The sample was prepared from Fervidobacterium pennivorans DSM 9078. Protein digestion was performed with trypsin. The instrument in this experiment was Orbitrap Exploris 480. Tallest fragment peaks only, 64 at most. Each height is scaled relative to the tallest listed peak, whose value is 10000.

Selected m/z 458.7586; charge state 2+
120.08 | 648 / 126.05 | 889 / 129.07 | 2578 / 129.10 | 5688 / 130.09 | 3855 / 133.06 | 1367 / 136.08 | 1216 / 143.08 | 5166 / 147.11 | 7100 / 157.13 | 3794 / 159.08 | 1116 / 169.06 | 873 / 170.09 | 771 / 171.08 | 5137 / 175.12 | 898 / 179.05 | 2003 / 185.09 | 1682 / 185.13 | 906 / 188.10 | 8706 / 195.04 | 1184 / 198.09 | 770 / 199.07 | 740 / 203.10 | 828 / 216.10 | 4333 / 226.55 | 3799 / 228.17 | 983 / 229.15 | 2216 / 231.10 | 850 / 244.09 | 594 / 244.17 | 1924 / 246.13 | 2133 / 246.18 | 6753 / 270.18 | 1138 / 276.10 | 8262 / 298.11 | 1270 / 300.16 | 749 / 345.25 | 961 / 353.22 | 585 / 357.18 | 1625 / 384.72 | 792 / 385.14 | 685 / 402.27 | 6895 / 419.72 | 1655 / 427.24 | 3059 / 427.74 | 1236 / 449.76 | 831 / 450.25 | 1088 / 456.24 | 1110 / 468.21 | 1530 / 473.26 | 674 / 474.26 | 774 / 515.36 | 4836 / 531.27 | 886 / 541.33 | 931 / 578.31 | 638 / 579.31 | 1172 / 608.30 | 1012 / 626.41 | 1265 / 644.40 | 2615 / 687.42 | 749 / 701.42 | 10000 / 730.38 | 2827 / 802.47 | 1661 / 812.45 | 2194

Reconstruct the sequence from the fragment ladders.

The precursor's neutral mass is 915.503 Da, given m/z 458.7586 and charge 2+.

Take water plus a proton (19.018) as the start and read the y series from the C-terminus:
y1 147.11: +128.09 = K
y2 246.18: +99.07 = V
y3 345.25: +99.07 = V
y4 402.27: +57.02 = G
y5 515.36: +113.09 = L/I
y6 644.40: +129.04 = E
y7 701.42: +57.02 = G
y8 802.47: +101.05 = T
Intact peptide (MH+) less the final y ion: 114.04 = N

The sequence assigned to this spectrum is NTGEIGVVK, and its computed mass is 915.503 Da. The ladders do not distinguish L from I.

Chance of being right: 99%
Interpreted peaks: 147.11 y1, 246.18 y2, 345.25 y3, 402.27 y4, 515.36 y5, 644.40 y6, 701.42 y7, 802.47 y8, 216.10 b2, 129.10 y1-H2O, 130.09 y1-NH3, 228.17 y2-H2O, 229.15 y2-NH3, 198.09 b2-H2O, 199.07 b2-NH3, 385.14 b4-NH3, 188.10 a2, 449.76 precursor-H2O^2+, 450.25 precursor-NH3^2+, 159.08 internal TG, 270.18 internal IGV, 300.16 internal GEI, 357.18 internal GEIG